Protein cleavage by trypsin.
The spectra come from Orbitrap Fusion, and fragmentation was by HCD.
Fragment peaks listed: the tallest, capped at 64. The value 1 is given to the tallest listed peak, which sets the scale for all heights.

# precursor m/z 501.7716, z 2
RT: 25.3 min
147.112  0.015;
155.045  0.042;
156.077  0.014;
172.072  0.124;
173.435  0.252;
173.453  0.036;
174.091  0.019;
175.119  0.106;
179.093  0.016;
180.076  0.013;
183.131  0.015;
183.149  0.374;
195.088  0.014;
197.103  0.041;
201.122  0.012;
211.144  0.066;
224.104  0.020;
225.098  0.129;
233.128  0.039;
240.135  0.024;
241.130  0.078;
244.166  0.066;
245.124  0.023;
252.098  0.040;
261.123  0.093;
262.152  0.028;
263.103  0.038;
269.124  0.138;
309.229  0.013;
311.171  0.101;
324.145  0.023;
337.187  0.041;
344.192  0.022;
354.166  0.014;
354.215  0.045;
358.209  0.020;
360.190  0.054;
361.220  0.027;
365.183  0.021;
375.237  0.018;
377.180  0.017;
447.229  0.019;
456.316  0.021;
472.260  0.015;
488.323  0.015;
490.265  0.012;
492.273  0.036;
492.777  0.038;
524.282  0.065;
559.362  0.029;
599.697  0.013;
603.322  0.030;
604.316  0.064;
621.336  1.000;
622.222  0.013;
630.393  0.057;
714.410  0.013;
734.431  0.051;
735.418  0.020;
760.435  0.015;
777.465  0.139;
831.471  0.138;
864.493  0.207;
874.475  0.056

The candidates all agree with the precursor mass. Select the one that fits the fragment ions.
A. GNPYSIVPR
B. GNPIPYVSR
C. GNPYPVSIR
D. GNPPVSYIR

B = GNPIPYVSR.

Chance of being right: 99%
Peak annotations:
| m/z | ion |
|---|---|
| 155.045 | b2-NH3 |
| 172.072 | b2 |
| 175.119 | y1 |
| 183.149 | internal-PI-CO |
| 211.144 | internal-PI |
| 233.128 | internal-PY-CO |
| 241.130 | a3 |
| 245.124 | y2-NH3 |
| 252.098 | b3-NH3 |
| 261.123 | internal-PY |
| 262.152 | y2 |
| 269.124 | b3 |
| 311.171 | y5^2 |
| 344.192 | y3-NH3 |
| 360.190 | internal-PYV |
| 361.220 | y3 |
| 365.183 | b4-NH3 |
| 524.282 | y4 |
| 603.322 | y5-H2O |
| 621.336 | y5 |
| 831.471 | y7 |
Another precursor seems to contribute: HSFAAISLR, charge 2, m/z 501.28; its peaks: b2 225.098, y3 375.237, y4 488.323, y6 630.393, y7 777.465, y8 864.493